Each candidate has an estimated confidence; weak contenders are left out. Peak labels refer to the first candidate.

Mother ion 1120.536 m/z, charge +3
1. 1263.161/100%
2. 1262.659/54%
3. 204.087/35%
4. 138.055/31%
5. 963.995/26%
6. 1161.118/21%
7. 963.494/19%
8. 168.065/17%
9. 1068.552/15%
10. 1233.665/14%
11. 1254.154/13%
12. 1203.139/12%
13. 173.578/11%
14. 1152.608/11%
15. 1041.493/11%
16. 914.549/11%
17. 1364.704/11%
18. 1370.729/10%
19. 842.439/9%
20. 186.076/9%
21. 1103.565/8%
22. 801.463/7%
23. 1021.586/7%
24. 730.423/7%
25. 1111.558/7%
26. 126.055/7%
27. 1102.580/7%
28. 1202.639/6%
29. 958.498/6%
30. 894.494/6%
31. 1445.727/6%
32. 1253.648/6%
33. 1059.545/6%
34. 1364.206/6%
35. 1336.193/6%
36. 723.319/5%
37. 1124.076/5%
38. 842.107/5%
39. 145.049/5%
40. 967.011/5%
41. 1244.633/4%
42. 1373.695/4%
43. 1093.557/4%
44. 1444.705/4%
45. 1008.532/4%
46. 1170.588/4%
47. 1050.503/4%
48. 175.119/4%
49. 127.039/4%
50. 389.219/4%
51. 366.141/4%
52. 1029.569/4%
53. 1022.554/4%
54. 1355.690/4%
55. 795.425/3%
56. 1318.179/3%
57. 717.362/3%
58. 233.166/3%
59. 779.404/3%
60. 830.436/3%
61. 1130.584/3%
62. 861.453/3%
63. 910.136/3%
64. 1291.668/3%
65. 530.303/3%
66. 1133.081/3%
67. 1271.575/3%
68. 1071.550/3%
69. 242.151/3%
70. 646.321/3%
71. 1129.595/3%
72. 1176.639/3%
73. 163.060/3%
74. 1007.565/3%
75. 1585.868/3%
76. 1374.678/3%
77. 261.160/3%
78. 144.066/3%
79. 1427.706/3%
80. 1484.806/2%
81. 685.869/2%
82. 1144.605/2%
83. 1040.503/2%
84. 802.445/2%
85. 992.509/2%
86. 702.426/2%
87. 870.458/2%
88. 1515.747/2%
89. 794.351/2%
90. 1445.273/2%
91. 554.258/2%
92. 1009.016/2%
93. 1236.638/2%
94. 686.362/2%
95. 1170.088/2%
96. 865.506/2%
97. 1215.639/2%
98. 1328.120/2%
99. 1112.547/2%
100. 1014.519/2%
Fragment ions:
Y1^2 M+1	1263.161
Y1^2	1262.659
HexNAc	204.087
HexNAc fragment	138.055
Y0^2	1161.118
HexNAc-2H2O	168.065
y11	1233.665
y8	914.549
Y2^2 M+1	1364.704
y12	1370.729
Y1^3 M+1	842.439
HexNAc-H2O	186.076
y7	801.463
y6	730.423
y17-17^2	958.498
Y2^2	1364.206
Y1^3	842.107
y17^2	967.011
y1	175.119
b3	389.219
HexHexNAc	366.141
y9	1029.569
a2	233.166
y15^2	861.453
y4	530.303
b9-17	1071.550
y10	1176.639
b2	261.160
HexNAc fragment	144.066
y12^2	685.869
y11-18	1215.639
Best hit: LFQPNHTIHGFDLASINIQR plus an N-glycan near 1038 Da; its composition is open [90%]
Measured neutral mass: 3358.586 Da

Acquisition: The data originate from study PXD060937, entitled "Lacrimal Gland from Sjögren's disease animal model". Source organism: Mus musculus. Sample details: material: lacrimal gland; strain: NOR/LtJ (NOD-derived); health: Sjögren's disease model (dry eye); time: 38 weeks of age; extract: urea lysate, S-Trap tryptic digest. Protein digestion was performed with trypsin. These are HCD spectra acquired on Orbitrap Fusion ETD.